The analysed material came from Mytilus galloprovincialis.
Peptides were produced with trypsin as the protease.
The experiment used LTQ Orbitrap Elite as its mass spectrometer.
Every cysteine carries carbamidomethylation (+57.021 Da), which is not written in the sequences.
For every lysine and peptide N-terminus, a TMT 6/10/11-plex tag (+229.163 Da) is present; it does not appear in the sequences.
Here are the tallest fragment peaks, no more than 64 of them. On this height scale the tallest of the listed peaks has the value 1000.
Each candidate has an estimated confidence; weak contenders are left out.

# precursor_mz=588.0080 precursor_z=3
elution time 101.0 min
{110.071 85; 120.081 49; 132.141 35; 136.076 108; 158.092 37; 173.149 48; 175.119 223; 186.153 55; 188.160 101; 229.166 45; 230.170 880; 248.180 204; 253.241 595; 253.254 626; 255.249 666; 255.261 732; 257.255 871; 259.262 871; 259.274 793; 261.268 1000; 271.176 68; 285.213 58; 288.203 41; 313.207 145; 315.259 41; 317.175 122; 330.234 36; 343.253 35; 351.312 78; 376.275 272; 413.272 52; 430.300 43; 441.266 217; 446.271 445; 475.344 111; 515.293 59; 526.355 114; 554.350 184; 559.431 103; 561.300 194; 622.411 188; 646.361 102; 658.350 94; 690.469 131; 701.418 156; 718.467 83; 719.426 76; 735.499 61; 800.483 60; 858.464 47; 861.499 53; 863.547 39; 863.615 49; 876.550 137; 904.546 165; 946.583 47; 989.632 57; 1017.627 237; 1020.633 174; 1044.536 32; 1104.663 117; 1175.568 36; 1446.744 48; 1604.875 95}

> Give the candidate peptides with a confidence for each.
KMWLSPN[Deamidated]GTIR (99%)

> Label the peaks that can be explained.
158.092 y1-NH3
175.119 y1
230.170 cleaved tag
271.176 y2-NH3
288.203 y2
446.271 y4
559.431 a1
561.300 y5
658.350 y6
690.469 a2
718.467 b2
858.464 y8
876.550 a3
904.546 b3
989.632 a4
1017.627 b4
1044.536 y9
1104.663 b5

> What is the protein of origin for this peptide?
Isocitrate dehydrogenase [NADP] (I1VYX6), residues 128 to 138; number of other genes with the same peptide: 3.

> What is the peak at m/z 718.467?
The signal at m/z 718.467 corresponds to b2, namely the first 2 residues (KM), charge 1+.

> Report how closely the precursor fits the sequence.
A theoretical m/z of 588.0077 puts the error at +0.5 ppm.